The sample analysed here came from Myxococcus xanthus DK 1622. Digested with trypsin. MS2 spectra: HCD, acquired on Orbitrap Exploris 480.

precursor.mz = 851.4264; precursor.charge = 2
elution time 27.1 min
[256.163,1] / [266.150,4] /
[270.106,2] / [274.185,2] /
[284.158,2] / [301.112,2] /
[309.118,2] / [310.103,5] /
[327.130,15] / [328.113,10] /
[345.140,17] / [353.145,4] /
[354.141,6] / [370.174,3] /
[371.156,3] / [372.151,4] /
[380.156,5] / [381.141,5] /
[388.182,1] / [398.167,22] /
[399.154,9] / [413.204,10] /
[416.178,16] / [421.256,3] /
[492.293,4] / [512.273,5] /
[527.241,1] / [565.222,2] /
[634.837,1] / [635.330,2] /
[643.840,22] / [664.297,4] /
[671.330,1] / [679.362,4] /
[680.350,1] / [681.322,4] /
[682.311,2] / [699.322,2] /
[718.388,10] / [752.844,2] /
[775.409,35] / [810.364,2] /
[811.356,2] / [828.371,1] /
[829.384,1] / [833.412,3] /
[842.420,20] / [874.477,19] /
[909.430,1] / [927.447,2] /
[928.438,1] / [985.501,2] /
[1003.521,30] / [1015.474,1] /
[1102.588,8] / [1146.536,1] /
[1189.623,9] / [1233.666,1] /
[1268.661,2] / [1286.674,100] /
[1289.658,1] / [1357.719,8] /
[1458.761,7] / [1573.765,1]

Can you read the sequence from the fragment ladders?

Since the precursor at m/z 851.4264 has charge 2+, its neutral mass is 1700.838 Da.

y-ion series, C-terminus onward, starting at 19.018 (water plus a proton):
y2 274.185: +255.167 = a gap that may be R + V (this step gives no order)
y3 421.256: +147.071 = F
y4 492.293: +71.037 = A
y6 718.388: +226.095 = a gap that may be E + P (this step gives no order)
y7 775.409: +57.021 = G
y8 874.477: +99.068 = V
y9 1003.521: +129.044 = E
y10 1102.588: +99.067 = V
y11 1189.623: +87.035 = S
y12 1286.674: +97.051 = P
y13 1357.719: +71.045 = A
y14 1458.761: +101.042 = T
How far from the last y ion to MH+? 243.08 = a gap that may be D + Q, or E + N, or G + W (this step gives no order)

The b-ion series, read from the N-terminus, with a start of 1.007 (one proton):
b ion 345.140: +344.133 = unidentified residues
b ion 416.178: +71.038 = A
b ion 828.371: +412.193 = unidentified residues
b ion 927.447: +99.076 = V

Putting the steps together: <gap 243.08>TAPSVEVG<gap 226.095>AF<gap 255.167>. This is not a full sequence.

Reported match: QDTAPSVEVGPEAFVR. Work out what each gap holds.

Gap 243.08 -> QD (243.086)
Gap 226.095 -> PE (226.095)
Gap 255.167 -> VR (255.170)
The peptide's calculated mass is 1700.837 Da.

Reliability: 99%
Peaks accounted for: 1286.67 [y12], 775.41 [y7], 1003.52 [y9], 398.17 [b4-H2O], 643.84 [y12++], 842.42 [p-H2O++], 874.48 [y8], 345.14 [b3], 416.18 [b4], 327.13 [b3-H2O], 413.20 [int(PSVE)], 328.11 [b3-NH3], 718.39 [y6], 399.15 [b4-NH3], 1189.62 [y11], 1102.59 [y10], 1357.72 [y13], 1458.76 [y14], 512.27 [int(PSVEV)], 492.29 [y4], 679.36 [y13++], 266.15 [int(PSV-H2O)], 681.32 [b7-H2O], 421.26 [y3], 274.19 [y2], 284.16 [int(PSV)], 985.50 [y9-H2O], 1268.66 [y12-H2O], 927.45 [b9], 635.33 [y12-NH3++], 810.36 [b8-H2O], 828.37 [b8], 388.18 [a4], 634.84 [y12-H2O++], 909.43 [b9-H2O]